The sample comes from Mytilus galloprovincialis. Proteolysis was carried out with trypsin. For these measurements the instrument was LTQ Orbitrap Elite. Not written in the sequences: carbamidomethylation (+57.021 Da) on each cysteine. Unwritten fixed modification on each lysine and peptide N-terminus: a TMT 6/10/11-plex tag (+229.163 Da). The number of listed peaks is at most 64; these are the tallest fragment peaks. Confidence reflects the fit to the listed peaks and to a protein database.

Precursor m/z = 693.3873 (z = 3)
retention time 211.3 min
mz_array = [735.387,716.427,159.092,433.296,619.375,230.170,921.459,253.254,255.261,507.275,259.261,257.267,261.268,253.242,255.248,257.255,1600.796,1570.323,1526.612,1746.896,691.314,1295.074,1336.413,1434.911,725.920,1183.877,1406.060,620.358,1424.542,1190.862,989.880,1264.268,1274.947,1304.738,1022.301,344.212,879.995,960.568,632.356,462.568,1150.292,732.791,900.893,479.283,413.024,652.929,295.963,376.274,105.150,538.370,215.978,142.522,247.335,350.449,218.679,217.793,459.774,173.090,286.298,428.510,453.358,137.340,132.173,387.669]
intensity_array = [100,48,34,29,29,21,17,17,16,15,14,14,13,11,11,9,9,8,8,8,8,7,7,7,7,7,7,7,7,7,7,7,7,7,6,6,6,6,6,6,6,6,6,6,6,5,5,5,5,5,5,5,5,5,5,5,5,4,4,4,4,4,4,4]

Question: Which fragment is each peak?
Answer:
- 376.274: y1
- 433.296: y2
- 619.375: y3
- 716.427: y4
- 344.212: b1
- 507.275: b2
- 620.358: b3
- 735.387: b4
- 921.459: b5
- 479.283: a2
- 159.092: immonium W
- 230.170: cleaved tag

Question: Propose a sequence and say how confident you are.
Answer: NYLDWLTNLPWGK
How sure: confident